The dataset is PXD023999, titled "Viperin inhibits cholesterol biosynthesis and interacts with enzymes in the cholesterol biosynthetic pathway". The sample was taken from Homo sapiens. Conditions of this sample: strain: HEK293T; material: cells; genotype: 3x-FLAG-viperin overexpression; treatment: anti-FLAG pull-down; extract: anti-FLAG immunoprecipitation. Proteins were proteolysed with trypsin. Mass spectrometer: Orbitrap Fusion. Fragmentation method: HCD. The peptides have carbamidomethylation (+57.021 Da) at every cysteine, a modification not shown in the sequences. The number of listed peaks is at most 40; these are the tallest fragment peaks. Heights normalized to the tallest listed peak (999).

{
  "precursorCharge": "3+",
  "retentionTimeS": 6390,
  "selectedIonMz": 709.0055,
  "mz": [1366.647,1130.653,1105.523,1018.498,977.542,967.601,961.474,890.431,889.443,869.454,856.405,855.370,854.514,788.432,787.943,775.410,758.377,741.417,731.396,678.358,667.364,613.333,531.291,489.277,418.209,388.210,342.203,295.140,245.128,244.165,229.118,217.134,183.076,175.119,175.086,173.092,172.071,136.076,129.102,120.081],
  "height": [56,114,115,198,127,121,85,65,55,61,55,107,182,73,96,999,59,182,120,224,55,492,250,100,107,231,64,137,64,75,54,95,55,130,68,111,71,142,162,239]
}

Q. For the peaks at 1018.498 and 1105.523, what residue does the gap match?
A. A difference of 87.025 is observed; it matches serine (S), residue mass 87.032.

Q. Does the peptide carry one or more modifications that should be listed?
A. Modifications to report: none.

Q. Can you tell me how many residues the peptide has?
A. 19 residues long.

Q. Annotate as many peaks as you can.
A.
- 175.119: y1
- 418.209: y3
- 531.291: y4
- 678.358: y5
- 775.410: y6
- 388.210: y6(2+)
- 961.474: y8
- 1018.498: y9
- 1105.523: y10
- 1366.647: y12
- 758.377: y6-NH3
- 183.076: b2-H2O
- 173.092: a2
- 217.134: int(PF-CO)
- 245.128: int(PF)
- 120.081: Imm-F

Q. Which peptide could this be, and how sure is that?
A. EAGMEKINFSGGEPFLQDR
Conf.: almost certain, 99%

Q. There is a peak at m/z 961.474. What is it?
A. The signal at m/z 961.474 is annotated y8: the last 8 residues (GEPFLQDR), charge 1+.

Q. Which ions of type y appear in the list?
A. y1, y3, y4, y5, y6, y8, y9, y10 and y12.

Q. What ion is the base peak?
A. The signal at m/z 775.410 corresponds to y6, namely the last 6 residues (PFLQDR), charge 1+.

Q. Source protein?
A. S-adenosylmethionine-dependent nucleotide dehydratase RSAD2 (RSAD2, Q8WXG1), residues 114 to 132.